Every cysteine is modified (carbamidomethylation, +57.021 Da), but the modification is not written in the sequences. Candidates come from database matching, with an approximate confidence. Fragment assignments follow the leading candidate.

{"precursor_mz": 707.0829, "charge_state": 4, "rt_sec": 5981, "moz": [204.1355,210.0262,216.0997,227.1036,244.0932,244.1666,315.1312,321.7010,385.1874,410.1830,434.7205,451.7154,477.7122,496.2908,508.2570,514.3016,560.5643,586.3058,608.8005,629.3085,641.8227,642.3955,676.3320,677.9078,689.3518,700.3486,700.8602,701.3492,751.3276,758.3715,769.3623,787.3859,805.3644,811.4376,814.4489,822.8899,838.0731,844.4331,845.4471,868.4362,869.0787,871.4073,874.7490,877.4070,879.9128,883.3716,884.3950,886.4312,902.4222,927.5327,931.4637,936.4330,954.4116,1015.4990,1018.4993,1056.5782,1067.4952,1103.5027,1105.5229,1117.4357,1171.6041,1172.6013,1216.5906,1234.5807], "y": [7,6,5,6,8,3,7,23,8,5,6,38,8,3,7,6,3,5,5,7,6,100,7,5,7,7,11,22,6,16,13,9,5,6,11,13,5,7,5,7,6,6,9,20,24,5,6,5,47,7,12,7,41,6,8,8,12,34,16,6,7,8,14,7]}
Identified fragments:
- int(NE-CO), 216.0997
- int(NE), 244.0932
- b3, 315.1312
- y5++, 321.7010
- int(HSNA), 410.1830
- b9++, 477.7122
- int(PRLE), 496.2908
- y10++, 586.3058
- y11-NH3++, 641.8227
- y5, 642.3955
- y12++, 700.8602
- b7-H2O, 751.3276
- y13++, 758.3715
- y7, 814.4489
- y14++, 822.8899
- y15-NH3++, 871.4073
- y15++, 879.9128
- b8, 883.3716
- y8, 927.5327
- b9, 954.4116
- y9, 1056.5782
- b10, 1067.4952
- y10, 1171.6041
- y10 isotope, 1172.6013
Interpretation: DAQMVHSNALNEDTQDELGDPRLEK [secure, 99%]
Mods: none; Molecular formula: C115H185N35O46S; Monoisotopic mass: 2824.2934 Da; Explained intensity: 46%; Bonds covered: 12 of 24; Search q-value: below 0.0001; Organism: Mus musculus; Neutral mass: 2824.302 Da

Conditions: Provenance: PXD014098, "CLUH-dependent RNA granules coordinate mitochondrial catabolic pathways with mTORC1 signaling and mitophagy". Species sampled: Mus musculus. Recorded for this sample: material: primary hepatocytes; genotype: liver-specific Cluh knockout. Enzymatic digestion was performed using trypsin. The instrument in this experiment was Q Exactive; ions were fragmented by HCD.